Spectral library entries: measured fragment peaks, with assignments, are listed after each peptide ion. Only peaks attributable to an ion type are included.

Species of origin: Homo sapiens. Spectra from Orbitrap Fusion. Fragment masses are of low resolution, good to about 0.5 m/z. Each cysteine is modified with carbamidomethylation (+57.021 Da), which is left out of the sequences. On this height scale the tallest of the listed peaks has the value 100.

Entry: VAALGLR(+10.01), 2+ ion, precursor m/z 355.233
86.2(100) = imm(L/I),
143.1(56) = a2+,
167.1(6) = y1-H2O+,
171.1(15) = b2+,
185.1(36) = y1+,
224.1(3) = b3-H2O+,
280.1(7) = y2-H2O+,
298.1(14) = y2+,
450.3(3) = y4-H2O+,
468.3(36) = y4+,
469.2(3) = y4+ M+1,
539.3(24) = y5+,
540.3(6) = y5+ M+1
Reliability: 95%

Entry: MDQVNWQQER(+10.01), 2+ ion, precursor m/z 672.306
185.1(25) = y1+,
219.1(8) = a2+,
247.0(13) = b2+,
314.2(11) = y2+,
375.1(32) = b3+,
376.1(8) = b3+ M+1,
442.2(17) = y3+,
553.2(7) = y4-NH3+,
570.3(30) = y4+,
756.3(33) = y5+,
853.3(12) = y6-NH3+,
870.4(100) = y6+,
871.3(41) = y6+ M+1,
969.4(39) = y7+,
970.4(17) = y7+ M+1,
1080.4(12) = y8-NH3+,
1097.4(13) = y8+,
1098.4(8) = y8+ M+1,
1212.5(9) = y9+
Reliability: 99%

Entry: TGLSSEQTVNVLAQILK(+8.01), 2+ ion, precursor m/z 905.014
159.1(51) = b2+,
244.1(48) = a3+,
268.2(50) = y2+,
272.2(53) = b3+,
341.2(52) = b4-H2O+,
359.2(33) = b4+,
381.2(60) = y3+,
509.3(56) = y4+,
580.4(81) = y5+,
693.5(84) = y6+,
792.5(35) = y7+,
1005.6(66) = y9+,
1006.6(32) = y9+ M+1,
1106.6(100) = y10+,
1107.7(45) = y10+ M+1,
1217.6(34) = y11-NH3+,
1234.7(63) = y11+,
1235.7(39) = y11+ M+1,
1363.7(36) = y12+,
1450.8(40) = y13+
Reliability: 99%

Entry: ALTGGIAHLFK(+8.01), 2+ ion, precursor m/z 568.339
110.0(13) = imm(H),
120.1(12) = imm(F),
137.1(20) = y1-H2O+,
155.1(18) = y1+,
157.1(100) = a2+,
185.1(54) = b2+,
284.1(7) = y2-H2O+,
302.1(19) = y2+,
397.3(9) = y7++ or y3-H2O+,
415.2(14) = y3+,
425.8(16) = y8++,
476.4(21) = y9++,
552.3(20) = y4+,
623.3(24) = y5+,
624.3(10) = y5+ M+1,
793.4(16) = y7+,
850.4(38) = y8+,
851.4(20) = y8+ M+1,
951.5(55) = y9+,
952.5(21) = y9+ M+1
Reliability: 99%

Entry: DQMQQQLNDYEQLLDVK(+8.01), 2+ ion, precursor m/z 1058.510
227.1(18) = b2-NH3+,
244.1(100) = b2+,
254.2(35) = y2+,
369.2(40) = y3+,
375.1(22) = b3+,
482.3(30) = y4+,
503.2(13) = b4+,
595.4(22) = y5+,
631.3(14) = b5+,
723.4(18) = y6+,
852.5(13) = y7+,
1015.5(19) = y8+,
1016.5(14) = y8+ M+1,
1130.6(18) = y9+,
1244.5(39) = y10+,
1245.5(29) = y10+ M+1,
1357.6(31) = y11+,
1358.6(25) = y11+ M+1,
1468.7(17) = y12-NH3+,
1469.6(13) = y12-NH3+ M+1,
1485.7(14) = y12+,
1486.6(16) = y12+ M+1
Reliability: 99%

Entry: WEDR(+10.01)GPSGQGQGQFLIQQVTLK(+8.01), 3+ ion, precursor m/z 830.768
159.1(71) = imm(W),
185.0(58) = y3++,
369.2(39) = y3+,
468.2(32) = y4+,
596.3(42) = y5+,
724.4(60) = y6+,
837.4(100) = y7+,
895.3(33) = b8+,
950.5(70) = y8+,
1023.4(49) = b9+,
1024.3(32) = b9+ M+1,
1080.4(42) = b10+,
1097.6(63) = y9+,
1098.6(46) = y9+ M+1
Reliability: 99%